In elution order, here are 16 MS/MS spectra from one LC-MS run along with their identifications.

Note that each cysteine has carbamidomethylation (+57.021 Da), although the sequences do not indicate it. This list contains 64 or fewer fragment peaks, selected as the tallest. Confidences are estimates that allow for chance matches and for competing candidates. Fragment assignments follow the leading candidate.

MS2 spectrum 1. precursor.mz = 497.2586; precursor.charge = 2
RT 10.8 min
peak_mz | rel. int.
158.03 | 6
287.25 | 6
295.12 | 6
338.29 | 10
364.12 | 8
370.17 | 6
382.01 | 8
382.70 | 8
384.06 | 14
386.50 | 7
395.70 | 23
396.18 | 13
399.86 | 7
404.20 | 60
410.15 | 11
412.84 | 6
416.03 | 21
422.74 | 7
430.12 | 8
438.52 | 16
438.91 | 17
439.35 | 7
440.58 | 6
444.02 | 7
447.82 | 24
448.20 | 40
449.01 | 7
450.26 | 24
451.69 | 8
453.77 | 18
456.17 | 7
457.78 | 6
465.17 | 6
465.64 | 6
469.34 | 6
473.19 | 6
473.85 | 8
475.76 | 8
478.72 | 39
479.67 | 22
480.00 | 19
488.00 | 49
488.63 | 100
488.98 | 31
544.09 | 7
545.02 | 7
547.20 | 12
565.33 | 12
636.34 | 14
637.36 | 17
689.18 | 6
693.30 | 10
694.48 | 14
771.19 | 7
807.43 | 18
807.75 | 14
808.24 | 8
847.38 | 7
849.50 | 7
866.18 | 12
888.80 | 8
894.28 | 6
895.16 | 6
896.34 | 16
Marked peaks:
p-H2O²⁺ 488.63
y7²⁺ 404.20
y8²⁺ 448.20
y3 450.26
y7 807.43
y8-H2O²⁺ 438.91
y5 636.34
y4 565.33
y6 693.30
b8 847.38
Ranked matches:
1. VSNGADRFK	near certain, 99%
Monoisotopic mass: 992.5039 Da | Precursor mass error: -1.3 ppm | Protein match: Galectin (A0AAU7BBE0) | Order taken from the database: R7-F8

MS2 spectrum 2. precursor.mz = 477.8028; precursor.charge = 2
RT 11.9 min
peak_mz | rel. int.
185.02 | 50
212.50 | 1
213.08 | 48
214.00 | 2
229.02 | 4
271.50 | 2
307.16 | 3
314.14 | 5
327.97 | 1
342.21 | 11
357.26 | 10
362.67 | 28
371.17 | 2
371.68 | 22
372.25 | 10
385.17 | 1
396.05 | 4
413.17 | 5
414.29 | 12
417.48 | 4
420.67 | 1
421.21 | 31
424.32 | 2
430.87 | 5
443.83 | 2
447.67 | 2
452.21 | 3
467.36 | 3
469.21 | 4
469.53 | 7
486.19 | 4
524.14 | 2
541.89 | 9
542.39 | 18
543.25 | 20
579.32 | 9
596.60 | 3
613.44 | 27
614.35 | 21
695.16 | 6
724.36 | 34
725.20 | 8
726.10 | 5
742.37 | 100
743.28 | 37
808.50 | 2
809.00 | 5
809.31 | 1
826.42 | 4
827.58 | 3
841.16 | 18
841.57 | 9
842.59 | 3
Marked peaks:
y7 742.37
a2 185.02
b2 213.08
y7+i 743.28
y8²⁺ 421.21
y7-H2O²⁺ 362.67
y6 613.44
y7²⁺ 371.68
y5 542.39
b3 342.21
y3 357.26
y8 841.57
b7 695.16
b4 413.17
a3 314.14
y6²⁺ 307.16
y8+i 842.59
b5-H2O 452.21
b8 808.50
Ranked matches:
1. IVEAGKPLK	near certain, 99%
Monoisotopic mass: 953.5910 Da | Precursor mass error: +0.1 ppm | Protein match: PRIT domain-containing protein (A0AAU7BBB6) | Order taken from the database: G5-K6

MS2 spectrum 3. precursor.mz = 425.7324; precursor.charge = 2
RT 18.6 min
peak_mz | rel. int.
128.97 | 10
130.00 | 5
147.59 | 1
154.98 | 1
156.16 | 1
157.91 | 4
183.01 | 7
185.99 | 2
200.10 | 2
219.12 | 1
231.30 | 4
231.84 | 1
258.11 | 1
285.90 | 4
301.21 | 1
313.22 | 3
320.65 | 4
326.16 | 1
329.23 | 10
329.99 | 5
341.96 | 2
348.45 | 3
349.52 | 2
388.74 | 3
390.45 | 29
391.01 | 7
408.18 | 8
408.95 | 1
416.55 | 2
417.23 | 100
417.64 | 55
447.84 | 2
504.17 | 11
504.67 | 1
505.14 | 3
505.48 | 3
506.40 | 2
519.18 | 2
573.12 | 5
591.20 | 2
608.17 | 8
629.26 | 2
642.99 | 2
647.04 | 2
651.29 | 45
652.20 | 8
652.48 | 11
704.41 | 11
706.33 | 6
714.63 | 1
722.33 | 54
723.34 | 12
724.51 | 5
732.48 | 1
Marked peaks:
p-NH3²⁺ 417.64
y7 722.33
y6 651.29
y7+i 723.34
b7 704.41
y5 504.17
b3-H2O 329.23
y1-H2O 128.97
y6+i 652.20
b2-NH3 183.01
b5-NH3 573.12
b2 200.10
b6-H2O 629.26
Ranked matches:
1. KAFGWGGK	near certain, 98%
Monoisotopic mass: 849.4497 Da | Precursor mass error: +0.6 ppm | Protein match: PRIT domain-containing protein (A0AAU7BBB6) | Order taken from the database: G4-G7

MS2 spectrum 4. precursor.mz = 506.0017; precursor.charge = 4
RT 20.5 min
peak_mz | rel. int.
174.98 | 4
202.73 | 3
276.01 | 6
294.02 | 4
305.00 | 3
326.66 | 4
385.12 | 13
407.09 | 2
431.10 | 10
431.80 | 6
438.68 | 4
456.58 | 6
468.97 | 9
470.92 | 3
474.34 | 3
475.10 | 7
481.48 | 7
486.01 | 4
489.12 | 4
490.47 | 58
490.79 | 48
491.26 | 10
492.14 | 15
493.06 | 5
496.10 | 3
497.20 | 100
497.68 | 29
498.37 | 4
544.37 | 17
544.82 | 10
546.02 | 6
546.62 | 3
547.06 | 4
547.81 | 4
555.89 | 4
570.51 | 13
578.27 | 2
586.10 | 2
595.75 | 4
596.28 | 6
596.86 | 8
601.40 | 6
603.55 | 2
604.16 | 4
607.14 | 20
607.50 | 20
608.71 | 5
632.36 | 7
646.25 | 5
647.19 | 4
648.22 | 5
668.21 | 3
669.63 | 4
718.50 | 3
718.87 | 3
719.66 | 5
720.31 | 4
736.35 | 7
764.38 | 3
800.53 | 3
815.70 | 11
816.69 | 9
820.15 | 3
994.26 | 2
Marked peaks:
b12-H2O²⁺ 607.50
y14³⁺ 544.37
y14²⁺ 815.70
y12³⁺ 468.97
y2 294.02
y10²⁺ 595.75
Ranked matches:
1. TTSTPEITVDGERPKDM[Oxidation]K	very likely, 90%
Monoisotopic mass: 2019.9783 Da | Precursor mass error: -0.3 ppm | Protein match: PRIT domain-containing protein (A0AAU7BBB6) | Order taken from the database: T1-T4, P5-E6, I7-T8, V9-D16, M17-K18

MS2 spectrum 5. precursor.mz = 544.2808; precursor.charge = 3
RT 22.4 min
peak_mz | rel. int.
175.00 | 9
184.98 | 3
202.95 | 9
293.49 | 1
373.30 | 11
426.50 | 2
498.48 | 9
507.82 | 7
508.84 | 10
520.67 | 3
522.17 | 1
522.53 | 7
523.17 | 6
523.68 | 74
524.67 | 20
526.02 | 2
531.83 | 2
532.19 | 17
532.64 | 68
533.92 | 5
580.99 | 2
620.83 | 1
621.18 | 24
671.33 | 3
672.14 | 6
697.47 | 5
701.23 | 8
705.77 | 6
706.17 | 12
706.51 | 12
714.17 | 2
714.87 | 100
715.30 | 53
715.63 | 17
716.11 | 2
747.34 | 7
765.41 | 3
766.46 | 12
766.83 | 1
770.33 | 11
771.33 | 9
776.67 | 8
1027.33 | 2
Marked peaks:
y13²⁺ 714.87
b10²⁺ 523.68
y11²⁺ 621.18
b4-H2O 373.30
b2 202.95
a2 175.00
y6 701.23
y9²⁺ 507.82
y13-H2O²⁺ 705.77
b2-H2O 184.98
y14²⁺ 765.41
y12²⁺ 671.33
Ranked matches:
1. TTSTPEITVDGERPK	near certain, 99%
Monoisotopic mass: 1629.8210 Da | Precursor mass error: -0.3 ppm | Protein match: PRIT domain-containing protein (A0AAU7BBB6) | Order taken from the database: P5-E6, I7-V9, G11-K15

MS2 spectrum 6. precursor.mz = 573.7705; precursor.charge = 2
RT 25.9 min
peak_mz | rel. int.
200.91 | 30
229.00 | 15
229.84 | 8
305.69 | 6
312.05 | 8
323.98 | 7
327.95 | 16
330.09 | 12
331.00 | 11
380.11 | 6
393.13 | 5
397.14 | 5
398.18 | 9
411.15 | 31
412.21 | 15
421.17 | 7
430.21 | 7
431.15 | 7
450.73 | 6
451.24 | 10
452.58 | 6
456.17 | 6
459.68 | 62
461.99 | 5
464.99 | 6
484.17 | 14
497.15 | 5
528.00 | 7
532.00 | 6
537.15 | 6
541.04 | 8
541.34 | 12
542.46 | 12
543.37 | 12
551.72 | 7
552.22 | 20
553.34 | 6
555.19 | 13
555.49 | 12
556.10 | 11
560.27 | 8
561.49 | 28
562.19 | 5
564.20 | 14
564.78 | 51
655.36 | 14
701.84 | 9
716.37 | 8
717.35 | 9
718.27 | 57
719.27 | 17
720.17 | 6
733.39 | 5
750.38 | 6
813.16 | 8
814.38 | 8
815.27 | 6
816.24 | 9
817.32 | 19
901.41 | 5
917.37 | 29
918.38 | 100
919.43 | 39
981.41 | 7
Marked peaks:
y8 918.38
y8²⁺ 459.68
y6 718.27
p-H2O²⁺ 564.78
y8+i 919.43
b4-H2O 411.15
a2 200.91
y7 817.32
y6+i 719.27
b2 229.00
y4 484.17
b3 330.09
b3-H2O 312.05
b7 750.38
y3-NH3 380.11
y3 397.14
y8-NH3 901.41
Ranked matches:
1. DITVM[Oxidation]SSSYK	near certain, 99%
Monoisotopic mass: 1145.5274 Da | Precursor mass error: -0.9 ppm | Protein match: PRIT domain-containing protein (A0AAU7BBB6) | Order taken from the database: D1-I2, M5-S6, S8-K10

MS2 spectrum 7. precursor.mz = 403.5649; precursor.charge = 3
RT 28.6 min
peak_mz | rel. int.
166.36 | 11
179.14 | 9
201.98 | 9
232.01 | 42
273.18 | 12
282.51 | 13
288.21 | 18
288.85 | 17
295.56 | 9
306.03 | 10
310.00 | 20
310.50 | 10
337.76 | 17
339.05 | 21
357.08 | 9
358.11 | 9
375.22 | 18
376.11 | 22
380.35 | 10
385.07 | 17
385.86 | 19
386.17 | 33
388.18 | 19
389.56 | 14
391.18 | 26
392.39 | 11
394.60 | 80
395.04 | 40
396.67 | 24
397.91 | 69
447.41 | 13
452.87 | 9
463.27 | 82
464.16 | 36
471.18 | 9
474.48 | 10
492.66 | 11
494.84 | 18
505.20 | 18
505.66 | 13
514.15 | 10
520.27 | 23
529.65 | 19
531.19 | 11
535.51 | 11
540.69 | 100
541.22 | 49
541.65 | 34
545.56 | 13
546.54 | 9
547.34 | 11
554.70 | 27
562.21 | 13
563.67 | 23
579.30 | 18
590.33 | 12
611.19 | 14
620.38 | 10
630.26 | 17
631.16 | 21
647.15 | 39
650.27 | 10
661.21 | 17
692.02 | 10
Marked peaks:
y10²⁺ 540.69
y4 463.27
y4²⁺ 232.01
b6 647.15
b4-H2O 386.17
y3 376.11
y6²⁺ 310.00
y9²⁺ 505.20
y5 562.21
b5 590.33
b5²⁺ 295.56
Ranked matches:
1. KAFGWGVSTKK	near certain, 98%
Monoisotopic mass: 1207.6713 Da | Precursor mass error: +1.3 ppm | Protein match: PRIT domain-containing protein (A0AAU7BBB6) | Order taken from the database: F3-W5, T9-K11

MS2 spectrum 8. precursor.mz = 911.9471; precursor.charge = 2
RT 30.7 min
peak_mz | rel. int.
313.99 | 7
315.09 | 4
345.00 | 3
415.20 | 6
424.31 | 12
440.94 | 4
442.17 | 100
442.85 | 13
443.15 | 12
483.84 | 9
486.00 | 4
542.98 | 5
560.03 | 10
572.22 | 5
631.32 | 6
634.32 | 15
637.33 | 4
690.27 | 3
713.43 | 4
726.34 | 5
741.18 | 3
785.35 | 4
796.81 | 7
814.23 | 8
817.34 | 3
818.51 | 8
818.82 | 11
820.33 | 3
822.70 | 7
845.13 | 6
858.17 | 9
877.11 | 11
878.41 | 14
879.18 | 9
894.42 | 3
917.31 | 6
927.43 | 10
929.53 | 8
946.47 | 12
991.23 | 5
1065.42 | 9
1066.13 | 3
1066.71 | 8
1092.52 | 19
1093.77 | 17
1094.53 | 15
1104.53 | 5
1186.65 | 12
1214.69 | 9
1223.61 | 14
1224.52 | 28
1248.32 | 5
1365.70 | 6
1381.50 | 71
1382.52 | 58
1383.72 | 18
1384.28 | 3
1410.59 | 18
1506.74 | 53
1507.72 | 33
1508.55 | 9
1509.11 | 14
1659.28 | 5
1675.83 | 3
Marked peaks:
y4 442.17
b12 1381.50
b12+i 1382.52
y13 1506.74
y13+i 1507.72
y10 1092.52
y8 878.41
y11 1223.61
y4-H2O 424.31
b8-H2O 927.43
b7-H2O 814.23
a5 572.22
b6-H2O 713.43
Ranked matches:
1. GMKPWMTIGTYDPPTK	very likely, 90%
Monoisotopic mass: 1821.8794 Da | Precursor mass error: +0.2 ppm | Protein match: PRIT domain-containing protein (A0AAU7BBB6) | Order taken from the database: G1-K3, P4-W5, T7-I8, G9-D12, P13-K16

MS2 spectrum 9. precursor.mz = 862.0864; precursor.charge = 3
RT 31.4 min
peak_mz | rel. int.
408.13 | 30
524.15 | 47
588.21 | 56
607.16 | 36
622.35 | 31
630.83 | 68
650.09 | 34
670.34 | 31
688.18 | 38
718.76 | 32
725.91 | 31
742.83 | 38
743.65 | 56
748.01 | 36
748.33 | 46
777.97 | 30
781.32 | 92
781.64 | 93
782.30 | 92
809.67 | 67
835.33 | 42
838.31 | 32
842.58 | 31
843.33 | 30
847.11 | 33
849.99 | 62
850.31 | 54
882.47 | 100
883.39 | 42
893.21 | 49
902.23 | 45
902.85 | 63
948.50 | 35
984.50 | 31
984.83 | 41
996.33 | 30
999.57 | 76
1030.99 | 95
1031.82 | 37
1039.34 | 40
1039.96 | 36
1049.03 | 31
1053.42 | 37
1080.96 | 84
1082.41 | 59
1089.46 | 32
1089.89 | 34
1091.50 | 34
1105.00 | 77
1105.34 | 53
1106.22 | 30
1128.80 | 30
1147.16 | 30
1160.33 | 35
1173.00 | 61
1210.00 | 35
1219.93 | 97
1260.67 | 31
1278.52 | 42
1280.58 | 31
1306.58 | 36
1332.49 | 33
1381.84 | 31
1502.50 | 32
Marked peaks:
y8 882.47
b23²⁺ 1219.93
y7 781.32
y21²⁺ 1105.00
b17²⁺ 902.85
y10 1082.41
b5 588.21
y12 1278.52
y8+i 883.39
b20²⁺ 1053.42
b12 1306.58
y5 607.16
y18²⁺ 948.50
b10 1091.50
b21²⁺ 1089.46
b14 1502.50
y3 408.13
Ranked matches:
1. M[Oxidation]EVLVTGTEDNTPVSITSSQANFK	very likely, 90%
Monoisotopic mass: 2583.2374 Da | Precursor mass error: -0.0 ppm | Protein match: PRIT domain-containing protein (A0AAU7BBB6) | Order taken from the database: M1-V3, L4-V5, G7-D10, N11-T12, P13-V14, S15-I16, N22-F23

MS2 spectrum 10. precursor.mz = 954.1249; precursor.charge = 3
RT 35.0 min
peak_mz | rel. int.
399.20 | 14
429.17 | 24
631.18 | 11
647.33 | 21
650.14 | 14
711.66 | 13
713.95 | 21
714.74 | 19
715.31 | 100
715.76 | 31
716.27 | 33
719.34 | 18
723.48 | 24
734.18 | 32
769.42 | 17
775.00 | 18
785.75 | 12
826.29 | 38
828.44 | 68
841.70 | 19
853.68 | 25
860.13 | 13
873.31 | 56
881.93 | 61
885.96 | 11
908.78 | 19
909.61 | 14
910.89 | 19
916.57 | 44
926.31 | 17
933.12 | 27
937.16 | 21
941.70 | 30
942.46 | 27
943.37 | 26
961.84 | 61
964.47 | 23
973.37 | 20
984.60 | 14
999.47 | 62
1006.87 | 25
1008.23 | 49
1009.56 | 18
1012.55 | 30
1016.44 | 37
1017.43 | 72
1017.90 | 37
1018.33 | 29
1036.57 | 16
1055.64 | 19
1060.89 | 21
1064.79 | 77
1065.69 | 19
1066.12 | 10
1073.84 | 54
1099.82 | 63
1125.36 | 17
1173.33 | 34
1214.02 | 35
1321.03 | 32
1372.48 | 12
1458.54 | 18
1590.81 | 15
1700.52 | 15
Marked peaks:
y7 715.31
b20²⁺ 1017.43
y8 828.44
y11 1099.82
b21²⁺ 1073.84
y23²⁺ 1173.33
b7 734.18
y9 941.70
y10 1012.55
b6 647.33
b14 1458.54
b4-H2O 399.20
Ranked matches:
1. SDITVMSSSYKGDSGDMSAILPVDSLGK	very likely, 90%
Monoisotopic mass: 2859.3518 Da | Precursor mass error: +0.4 ppm | Protein match: PRIT domain-containing protein (A0AAU7BBB6) | Order taken from the database: S1-V5, S8-S14, G15-M17, P22-K28

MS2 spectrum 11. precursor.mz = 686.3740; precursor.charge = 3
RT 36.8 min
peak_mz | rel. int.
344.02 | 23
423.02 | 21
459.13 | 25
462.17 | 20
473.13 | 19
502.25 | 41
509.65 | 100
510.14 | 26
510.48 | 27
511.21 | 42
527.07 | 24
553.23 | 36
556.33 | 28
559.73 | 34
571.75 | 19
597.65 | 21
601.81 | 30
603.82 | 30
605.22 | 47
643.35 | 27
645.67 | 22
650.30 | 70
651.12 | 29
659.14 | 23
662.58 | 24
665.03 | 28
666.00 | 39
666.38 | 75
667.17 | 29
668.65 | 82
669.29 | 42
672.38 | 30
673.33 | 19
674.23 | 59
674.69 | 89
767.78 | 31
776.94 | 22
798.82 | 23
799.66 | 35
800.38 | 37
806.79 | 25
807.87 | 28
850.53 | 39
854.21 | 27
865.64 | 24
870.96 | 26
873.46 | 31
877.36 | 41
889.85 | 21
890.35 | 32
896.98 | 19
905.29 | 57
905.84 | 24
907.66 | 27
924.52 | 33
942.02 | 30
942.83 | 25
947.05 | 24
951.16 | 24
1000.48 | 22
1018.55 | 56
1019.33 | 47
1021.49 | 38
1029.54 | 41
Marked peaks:
y9²⁺ 509.65
y5 650.30
y9 1018.55
y7 850.53
y10²⁺ 553.23
b17²⁺ 942.02
y5+i 651.12
b7 865.64
Ranked matches:
1. QFIVITYSSPATVNVYVR	very likely, 90%
Monoisotopic mass: 2056.0993 Da | Precursor mass error: +0.4 ppm | Protein match: PRIT domain-containing protein (A0AAU7BBB6) | Order taken from the database: Q1-Y7, P10-A11, T12-V13, N14-V17

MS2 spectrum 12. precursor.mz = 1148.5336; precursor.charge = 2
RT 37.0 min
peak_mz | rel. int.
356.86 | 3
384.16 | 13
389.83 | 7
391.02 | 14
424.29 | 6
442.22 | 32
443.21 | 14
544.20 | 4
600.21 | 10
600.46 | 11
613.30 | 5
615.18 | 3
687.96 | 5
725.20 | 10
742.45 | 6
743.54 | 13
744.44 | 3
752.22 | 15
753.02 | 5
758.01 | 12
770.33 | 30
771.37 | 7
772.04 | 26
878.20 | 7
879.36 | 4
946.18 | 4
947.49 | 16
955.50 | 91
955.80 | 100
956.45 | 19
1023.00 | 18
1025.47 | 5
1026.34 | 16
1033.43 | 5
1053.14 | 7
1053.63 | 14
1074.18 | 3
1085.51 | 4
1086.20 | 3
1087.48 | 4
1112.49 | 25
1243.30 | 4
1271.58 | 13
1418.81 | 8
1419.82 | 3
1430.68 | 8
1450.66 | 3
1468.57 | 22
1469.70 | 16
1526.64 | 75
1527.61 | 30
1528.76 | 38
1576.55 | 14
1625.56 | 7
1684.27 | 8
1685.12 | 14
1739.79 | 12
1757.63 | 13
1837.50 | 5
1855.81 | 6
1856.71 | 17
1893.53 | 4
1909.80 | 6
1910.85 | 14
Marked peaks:
y18²⁺ 955.80
y13 1526.64
y4 442.22
y13+i 1527.61
b9 770.33
y10 1112.49
b9-H2O 752.22
b11 1053.63
b16 1576.55
b13 1271.58
y16 1739.79
b9+i 771.37
y18 1909.80
a9 742.45
y4-H2O 424.29
b9-H2O+i 753.02
y9 1025.47
y11-H2O²⁺ 613.30
Ranked matches:
1. SEGIP[Oxidation]GGGVPWMSFGTYDPPTK	very likely, 90%
Monoisotopic mass: 2295.0518 Da | Precursor mass error: +0.4 ppm | Protein match: PRIT domain-containing protein (A0AAU7BBB6) | Order taken from the database: S1-I4, P5-G6, G7-V9, P10-W11, F14-T16, Y17-D18, P19-K22

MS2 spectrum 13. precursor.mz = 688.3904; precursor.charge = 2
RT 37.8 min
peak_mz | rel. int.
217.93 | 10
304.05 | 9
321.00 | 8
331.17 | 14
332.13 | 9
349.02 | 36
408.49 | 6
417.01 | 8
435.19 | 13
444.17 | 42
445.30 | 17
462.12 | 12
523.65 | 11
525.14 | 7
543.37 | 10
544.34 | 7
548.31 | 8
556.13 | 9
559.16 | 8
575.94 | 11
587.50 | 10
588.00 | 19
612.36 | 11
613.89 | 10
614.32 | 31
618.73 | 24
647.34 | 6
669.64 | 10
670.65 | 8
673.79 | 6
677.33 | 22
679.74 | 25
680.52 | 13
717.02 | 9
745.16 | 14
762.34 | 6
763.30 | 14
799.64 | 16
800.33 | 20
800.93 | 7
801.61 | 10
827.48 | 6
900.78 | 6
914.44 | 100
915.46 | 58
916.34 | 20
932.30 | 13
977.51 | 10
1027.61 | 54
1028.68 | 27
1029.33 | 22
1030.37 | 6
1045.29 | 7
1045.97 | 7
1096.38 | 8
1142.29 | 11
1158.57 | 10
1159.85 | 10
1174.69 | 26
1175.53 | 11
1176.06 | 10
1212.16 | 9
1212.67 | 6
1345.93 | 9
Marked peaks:
y8 914.44
y8+i 915.46
y9 1027.61
y4 or b4-H2O 444.17
b3 349.02
y6 614.32
y9+i 1028.68
y10 1174.69
y7 800.33
y10²⁺ 588.00
b6-NH3 745.16
y3 331.17
b8 932.30
b4 462.12
y10+i 1175.53
y5 543.37
y2 217.93
b10 1158.57
b5-NH3 559.16
a3 321.00
y5-H2O 525.14
b6 762.34
b11-NH3 1212.67
Ranked matches:
1. SNFINWAVIIAK	near certain, 99%
Monoisotopic mass: 1374.7660 Da | Precursor mass error: +0.2 ppm | Protein match: PRIT domain-containing protein (A0AAU7BBB6) | Order taken from the database: S1-N2, A11-K12

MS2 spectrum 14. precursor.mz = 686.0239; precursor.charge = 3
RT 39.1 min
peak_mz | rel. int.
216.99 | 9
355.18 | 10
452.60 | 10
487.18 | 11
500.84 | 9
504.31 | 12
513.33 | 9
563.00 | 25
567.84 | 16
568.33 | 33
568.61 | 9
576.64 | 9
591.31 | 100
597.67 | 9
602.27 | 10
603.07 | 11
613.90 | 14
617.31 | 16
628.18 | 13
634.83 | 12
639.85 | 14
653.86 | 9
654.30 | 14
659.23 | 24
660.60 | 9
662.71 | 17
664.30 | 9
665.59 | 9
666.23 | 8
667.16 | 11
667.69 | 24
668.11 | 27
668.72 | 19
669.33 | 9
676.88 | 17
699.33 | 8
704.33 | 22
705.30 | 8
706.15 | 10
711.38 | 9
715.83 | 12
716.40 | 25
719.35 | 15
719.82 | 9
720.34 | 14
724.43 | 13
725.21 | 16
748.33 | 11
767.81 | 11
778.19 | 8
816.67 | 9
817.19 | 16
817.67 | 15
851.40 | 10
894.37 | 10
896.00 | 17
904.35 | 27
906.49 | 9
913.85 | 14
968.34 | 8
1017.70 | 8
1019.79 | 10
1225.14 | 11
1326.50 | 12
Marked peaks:
y5 591.31
y8 904.35
y6 704.33
b12²⁺ 676.88
b4 504.31
b6 748.33
b4-NH3 487.18
b10²⁺ 576.64
y6+i 705.30
y9 1017.70
Ranked matches:
1. FNNKPFGSFLSLIPDTMK	very likely, 90%
Monoisotopic mass: 2055.0499 Da | Precursor mass error: -0.0 ppm | Protein match: PRIT domain-containing protein (A0AAU7BBB6) | Order taken from the database: F1-K4, P5-F6, G7-F9, S11-L12, P14-K18

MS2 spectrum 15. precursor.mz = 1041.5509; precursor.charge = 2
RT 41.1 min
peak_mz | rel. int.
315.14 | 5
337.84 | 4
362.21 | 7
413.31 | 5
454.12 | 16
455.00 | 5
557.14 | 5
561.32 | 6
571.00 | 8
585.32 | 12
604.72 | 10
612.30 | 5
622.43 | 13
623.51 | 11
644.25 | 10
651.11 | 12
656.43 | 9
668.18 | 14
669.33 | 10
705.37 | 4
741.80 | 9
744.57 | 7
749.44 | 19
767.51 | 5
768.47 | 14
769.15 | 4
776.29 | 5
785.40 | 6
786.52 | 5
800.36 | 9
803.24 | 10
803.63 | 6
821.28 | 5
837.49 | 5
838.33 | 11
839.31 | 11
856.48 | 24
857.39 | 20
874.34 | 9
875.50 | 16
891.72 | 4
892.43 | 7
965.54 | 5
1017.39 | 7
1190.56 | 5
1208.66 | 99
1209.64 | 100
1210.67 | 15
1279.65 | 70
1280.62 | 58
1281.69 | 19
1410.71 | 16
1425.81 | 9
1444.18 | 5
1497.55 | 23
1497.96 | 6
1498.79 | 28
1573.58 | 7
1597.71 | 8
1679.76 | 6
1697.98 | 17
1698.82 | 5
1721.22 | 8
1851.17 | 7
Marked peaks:
y10 1208.66
y11 1279.65
y11+i 1280.62
b9-H2O 856.48
y13 1497.55
y13²⁺ 749.44
y15 1697.98
y12 1410.71
y5 622.43
b6 585.32
b8 803.24
y10²⁺ 604.72
a7 644.25
b9 874.34
y3 362.21
b15 1573.58
b8-H2O 785.40
y15-H2O 1679.76
a6 557.14
y15+i 1698.82
y10-H2O 1190.56
Ranked matches:
1. GDVITVSMAPFQTILFQSK	very likely, 90%
Monoisotopic mass: 2081.0867 Da | Precursor mass error: +0.3 ppm | Protein match: PRIT domain-containing protein (A0AAU7BBB6) | Order taken from the database: G1-I4, T5-V6, P10-I14, Q17-K19

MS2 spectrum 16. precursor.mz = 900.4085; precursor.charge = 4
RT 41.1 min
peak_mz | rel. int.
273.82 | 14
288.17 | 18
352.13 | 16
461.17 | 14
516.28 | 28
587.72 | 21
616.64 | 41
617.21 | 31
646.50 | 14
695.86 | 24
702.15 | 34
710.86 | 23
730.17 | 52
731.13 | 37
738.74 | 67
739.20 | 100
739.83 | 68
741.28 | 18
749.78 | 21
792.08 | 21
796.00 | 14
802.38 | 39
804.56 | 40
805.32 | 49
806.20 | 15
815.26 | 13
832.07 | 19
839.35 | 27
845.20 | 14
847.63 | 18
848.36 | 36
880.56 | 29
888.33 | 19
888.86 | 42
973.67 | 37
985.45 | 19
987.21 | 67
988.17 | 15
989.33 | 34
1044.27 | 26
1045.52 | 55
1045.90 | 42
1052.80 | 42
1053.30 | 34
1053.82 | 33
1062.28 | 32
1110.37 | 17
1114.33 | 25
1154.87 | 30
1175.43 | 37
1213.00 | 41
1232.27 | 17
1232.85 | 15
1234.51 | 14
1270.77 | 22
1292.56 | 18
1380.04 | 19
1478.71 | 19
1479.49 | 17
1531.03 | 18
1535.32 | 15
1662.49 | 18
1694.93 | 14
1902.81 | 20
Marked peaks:
y13²⁺ 738.74
b8-NH3 or b17-H2O²⁺ 987.21
b18-H2O²⁺ 1052.80
b15²⁺ 888.86
y11²⁺ 616.64
b21²⁺ 1213.00
y14²⁺ 804.56
y10 1175.43
y15²⁺ 848.36
b18²⁺ 1062.28
b5 617.21
y20²⁺ 1154.87
y4 516.28
y15-NH3²⁺ or y15-H2O²⁺ 839.35
b9-NH3 1044.27
b12²⁺ 710.86
y6 792.08
b14 1662.49
y2 288.17
b19²⁺ 1110.37
y11 1232.27
y15 1694.93
a4 461.17
Ranked matches:
1. NTCIQNSWGTEELELESMPFGPGDNFEVEIR	very likely, 90%
Monoisotopic mass: 3597.6028 Da | Precursor mass error: +0.6 ppm | Protein match: Galectin (A0AAU7BBE0) | Order taken from the database: N1-Q5, N6-E11, L13-E14, P22-N25, F26-E27, V28-E29, I30-R31

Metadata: In terms of species, the sample is from Dyscophus guineti. enzyme=trypsin. The instrument was Q Exactive. Expect fragment mass errors of up to 0.5 m/z.